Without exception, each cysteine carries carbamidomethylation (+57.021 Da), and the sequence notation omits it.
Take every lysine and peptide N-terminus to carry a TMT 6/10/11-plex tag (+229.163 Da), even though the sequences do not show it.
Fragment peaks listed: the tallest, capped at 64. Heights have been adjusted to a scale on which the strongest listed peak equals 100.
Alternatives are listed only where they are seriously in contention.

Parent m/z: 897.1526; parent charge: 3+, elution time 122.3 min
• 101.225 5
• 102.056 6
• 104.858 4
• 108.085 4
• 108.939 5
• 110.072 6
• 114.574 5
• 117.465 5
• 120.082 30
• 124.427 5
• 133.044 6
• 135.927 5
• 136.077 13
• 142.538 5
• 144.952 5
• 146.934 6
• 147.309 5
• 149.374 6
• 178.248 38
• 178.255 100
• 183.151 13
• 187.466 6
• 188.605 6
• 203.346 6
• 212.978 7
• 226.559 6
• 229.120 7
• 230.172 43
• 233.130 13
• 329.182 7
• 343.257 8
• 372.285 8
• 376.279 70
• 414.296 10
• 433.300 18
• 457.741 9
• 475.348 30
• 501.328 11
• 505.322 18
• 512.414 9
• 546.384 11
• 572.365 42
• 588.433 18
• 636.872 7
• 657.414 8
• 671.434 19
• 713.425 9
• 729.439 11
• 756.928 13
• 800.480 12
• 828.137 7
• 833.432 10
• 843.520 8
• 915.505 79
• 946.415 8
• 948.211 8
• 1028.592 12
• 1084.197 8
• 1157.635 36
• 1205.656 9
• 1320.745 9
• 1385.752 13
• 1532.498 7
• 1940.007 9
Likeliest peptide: GITAVEDLEFPYCTEFLVK 98%
PTMs: only the fixed ones
Molecular formula: C119[13C]8H195N23[15N]2O36S
Error: +8.7 ppm
Bond coverage: 11 of 18
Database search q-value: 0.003
Stretches of unproven order: G1-T3, P11-F16
Annotation: y(1) +K 376.279, y(2) +V 475.348, y(3) +L 588.433, y(9) 1385.752, b(3) +GIT 501.328, b(4) +A 572.365, b(5) +V 671.434, b(6) +E 800.480, b(7) +D 915.505, b(8) +L 1028.592, b(9) +E 1157.635, a(2) 372.285, int VE 229.120, imm(E) 102.056, imm(F) 120.082, imm(C(cam)) 133.044, imm(Y) 136.077, whole tag 230.172

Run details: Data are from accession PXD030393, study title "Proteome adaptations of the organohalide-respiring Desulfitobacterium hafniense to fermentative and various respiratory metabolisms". The analysed material came from Desulfitobacterium hafniense DCB-2. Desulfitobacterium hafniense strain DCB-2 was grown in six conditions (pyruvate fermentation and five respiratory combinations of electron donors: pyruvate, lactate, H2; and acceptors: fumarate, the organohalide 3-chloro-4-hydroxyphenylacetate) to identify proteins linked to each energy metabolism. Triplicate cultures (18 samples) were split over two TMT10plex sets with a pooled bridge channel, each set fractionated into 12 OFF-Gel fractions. The sample: strain: DCB-2; material: cells; extract: OFF-Gel peptide fraction; fraction: 01. The proteins were cleaved with trypsin. Fragmentation: HCD; instrument: Orbitrap Fusion Lumos.